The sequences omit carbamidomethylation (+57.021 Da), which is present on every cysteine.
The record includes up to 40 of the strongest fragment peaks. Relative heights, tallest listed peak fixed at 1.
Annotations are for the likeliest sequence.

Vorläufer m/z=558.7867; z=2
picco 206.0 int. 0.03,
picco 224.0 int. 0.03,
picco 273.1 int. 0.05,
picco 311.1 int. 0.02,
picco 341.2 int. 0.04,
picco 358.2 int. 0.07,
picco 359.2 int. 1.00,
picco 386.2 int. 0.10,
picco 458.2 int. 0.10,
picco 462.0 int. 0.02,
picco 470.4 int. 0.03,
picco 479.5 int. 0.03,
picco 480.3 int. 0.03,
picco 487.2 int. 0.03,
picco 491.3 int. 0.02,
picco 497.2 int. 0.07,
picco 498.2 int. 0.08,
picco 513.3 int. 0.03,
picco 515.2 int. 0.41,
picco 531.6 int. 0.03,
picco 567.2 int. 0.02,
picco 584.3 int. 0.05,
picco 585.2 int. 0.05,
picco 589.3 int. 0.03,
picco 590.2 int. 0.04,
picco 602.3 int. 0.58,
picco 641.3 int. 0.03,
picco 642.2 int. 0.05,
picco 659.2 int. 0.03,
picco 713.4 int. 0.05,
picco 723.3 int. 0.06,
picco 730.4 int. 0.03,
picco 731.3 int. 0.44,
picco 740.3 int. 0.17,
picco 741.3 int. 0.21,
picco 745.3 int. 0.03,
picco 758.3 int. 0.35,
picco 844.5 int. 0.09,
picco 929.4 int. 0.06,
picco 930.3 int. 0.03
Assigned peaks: 273.1 b3 | 341.2 y3-H2O | 358.2 a4 | 359.2 y3 | 386.2 b4 | 458.2 y4 | 487.2 a5 | 498.2 y5-NH3 or b5-NH3 | 515.2 y5 | 602.3 y6 | 641.3 b7-H2O | 642.2 b7-NH3 | 659.2 b7 | 713.4 y7-H2O | 730.4 a8 | 731.3 y7 | 740.3 b8-H2O | 741.3 b8-NH3 | 758.3 b8 | 844.5 y8
Sequences that fit:
1. ASNLESGVPSR, probability 99%
Mods: none | Bonds covered: 6 of 10 | From protein: Ig-like domain-containing protein (A0ABK0M2P2) | Taxon: Rattus norvegicus | Stretches of unproven order: A1-N3, P9-R11

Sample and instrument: Species listed for the study: Mus musculus and Rattus norvegicus. The digestion used trypsin. Fragment masses are of low resolution, good to about 0.5 m/z.